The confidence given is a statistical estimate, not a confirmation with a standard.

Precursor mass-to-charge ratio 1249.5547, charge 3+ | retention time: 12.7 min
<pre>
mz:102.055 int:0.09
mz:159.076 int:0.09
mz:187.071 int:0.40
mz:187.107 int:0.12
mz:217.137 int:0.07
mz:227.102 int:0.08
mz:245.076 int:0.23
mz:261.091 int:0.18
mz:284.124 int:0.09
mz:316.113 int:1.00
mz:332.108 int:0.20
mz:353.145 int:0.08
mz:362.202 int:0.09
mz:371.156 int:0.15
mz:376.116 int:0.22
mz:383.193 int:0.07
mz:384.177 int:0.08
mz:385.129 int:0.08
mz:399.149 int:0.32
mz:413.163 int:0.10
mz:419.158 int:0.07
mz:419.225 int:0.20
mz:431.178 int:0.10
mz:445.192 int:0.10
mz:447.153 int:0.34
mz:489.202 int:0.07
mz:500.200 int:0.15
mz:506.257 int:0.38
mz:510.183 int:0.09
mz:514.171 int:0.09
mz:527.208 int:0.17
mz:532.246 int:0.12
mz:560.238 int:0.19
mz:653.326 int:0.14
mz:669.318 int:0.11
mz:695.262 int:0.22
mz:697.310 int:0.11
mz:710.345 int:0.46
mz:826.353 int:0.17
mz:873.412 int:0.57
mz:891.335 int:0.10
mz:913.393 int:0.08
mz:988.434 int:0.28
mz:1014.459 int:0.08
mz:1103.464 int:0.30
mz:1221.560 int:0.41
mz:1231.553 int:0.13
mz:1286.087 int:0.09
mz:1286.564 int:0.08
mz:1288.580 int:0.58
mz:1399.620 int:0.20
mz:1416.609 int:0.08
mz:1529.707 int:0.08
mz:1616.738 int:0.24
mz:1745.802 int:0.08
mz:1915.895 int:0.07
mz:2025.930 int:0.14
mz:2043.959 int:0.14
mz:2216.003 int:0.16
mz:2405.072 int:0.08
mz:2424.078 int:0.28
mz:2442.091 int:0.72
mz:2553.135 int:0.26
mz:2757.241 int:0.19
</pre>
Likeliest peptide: ADEMLSEDVSVEPEGDQGLESLQGKDDYGFSGSQK, 99%
Modified residues: none
Chemical formula: C156H240N40O65S
Precursor error: -0.1 ppm
Share of listed intensity explained: 85%
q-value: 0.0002
Precursor neutral mass: 3745.642 Da
Order not shown by the fragments: A1-D2, S6-D8, S10-V11, P13-E14, G15-D16, G18-L19, L22-Q23, S33-K35
Interpreted peaks:
immonium E 102.055
a2 159.076
b2 187.071
internal-VS 187.107
internal-EP 227.102
internal-DE 245.076
internal-EM 261.091
internal-PEG 284.124
b3 316.113
internal-SED 332.108
y3 362.202
internal-DEM 376.116
internal-PEGD 399.149
internal-EPEG 413.163
a4 419.158
y4 419.225
internal-SEDV 431.178
internal-LSED 445.192
b4 447.153
internal-DEML 489.202
y5 506.257
internal-PEGDQ 527.208
a5 532.246
b5 560.238
y6 653.326
y7 710.345
y8 873.412
b8 891.335
y9 988.434
y10 1103.464
y23²⁺ 1221.560
y11 1231.553
y24²⁺ 1286.087
y12 1288.580
y13-NH3 1399.620
y14 1529.707
y15 1616.738
y16 1745.802
y18 1915.895
y19-H2O 2025.930
y19 2043.959
y21 2216.003
y23-H2O 2424.078
y23 2442.091
y24-H2O 2553.135
y26 2757.241

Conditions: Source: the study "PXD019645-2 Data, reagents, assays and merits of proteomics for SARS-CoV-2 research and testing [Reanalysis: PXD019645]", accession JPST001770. Cell line proteomes, deep-scale with peptide fractionation; LC-MS/MS on an Orbitrap Fusion Lumos; reanalysed with MaxQuant. The digestion used trypsin. The instrument was Orbitrap Fusion Lumos.